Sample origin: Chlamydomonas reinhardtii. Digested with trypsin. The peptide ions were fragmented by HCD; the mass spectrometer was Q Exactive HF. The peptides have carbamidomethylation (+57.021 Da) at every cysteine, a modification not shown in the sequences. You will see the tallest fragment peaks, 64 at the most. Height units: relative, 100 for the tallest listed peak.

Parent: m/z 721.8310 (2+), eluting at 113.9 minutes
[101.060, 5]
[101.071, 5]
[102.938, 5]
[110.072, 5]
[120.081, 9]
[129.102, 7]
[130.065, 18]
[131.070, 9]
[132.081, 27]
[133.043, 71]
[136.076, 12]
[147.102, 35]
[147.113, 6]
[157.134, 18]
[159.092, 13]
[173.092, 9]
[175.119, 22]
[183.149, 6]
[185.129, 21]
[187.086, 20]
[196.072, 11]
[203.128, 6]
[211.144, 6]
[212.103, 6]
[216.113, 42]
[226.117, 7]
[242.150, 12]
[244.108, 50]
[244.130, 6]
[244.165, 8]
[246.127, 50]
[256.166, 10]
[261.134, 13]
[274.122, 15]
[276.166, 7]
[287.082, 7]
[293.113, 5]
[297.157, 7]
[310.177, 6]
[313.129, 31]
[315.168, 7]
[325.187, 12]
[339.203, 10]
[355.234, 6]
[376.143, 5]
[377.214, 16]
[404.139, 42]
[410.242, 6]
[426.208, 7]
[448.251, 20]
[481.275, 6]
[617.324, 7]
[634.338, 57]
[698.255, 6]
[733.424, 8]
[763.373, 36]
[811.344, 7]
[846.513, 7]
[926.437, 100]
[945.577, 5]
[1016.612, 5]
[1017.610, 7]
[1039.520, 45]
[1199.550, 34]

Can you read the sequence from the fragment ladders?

At charge 2+, a precursor m/z of 721.8310 gives a neutral mass of 1441.647 Da.

y fragments, read from the C-terminus, starting with one water and one proton (19.018):
y1 175.119: +156.101 = R
y2 276.166: +101.047 = T
y3 377.214: +101.048 = T
y4 448.251: +71.037 = A
y6 763.373: +315.122 = possibly E + W
y7 926.437: +163.064 = Y
y8 1039.520: +113.083 = L/I
y9 1199.550: +160.030 = C(+57.02)
Between the last y ion and the whole peptide (MH+): 243.10 = possibly D + K, or D + Q, or E + N, or G + W

The b series goes from the N-terminus, and its starting value is a proton (1.007):
b2 244.108: +243.101 = possibly D + Q, or E + N, or G + W
b3 404.139: +160.031 = C(+57.02)

Partial sequence: <gap 243.101>CLY<gap 315.122>ATTR. Each L may be isoleucine.

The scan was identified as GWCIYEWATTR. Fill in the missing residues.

243.101: GW, 243.101 by calculation
315.122: EW, 315.122 by calculation
Calculated mass 1441.645 Da; observed 1441.647 Da.

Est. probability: 99%
Explained peaks:
mz,ion
133.043,imm. C(cam)
136.076,imm. Y
159.092,imm. W
173.092,int AT
175.119,y1
216.113,a2
244.108,b2
246.127,int CI-CO
274.122,int CI
276.166,y2
293.113,int YE
376.143,a3
377.214,y3
404.139,b3
448.251,y4
763.373,y6
926.437,y7
1039.520,y8
1199.550,y9
Likely interfering peptide: ALATAAVIVPNLYK/2 at m/z 722.43, with y1 147.113, b2 185.129, b3 256.166, y2 310.177, y6 733.424, y7 846.513, y8 945.577, y9 1016.612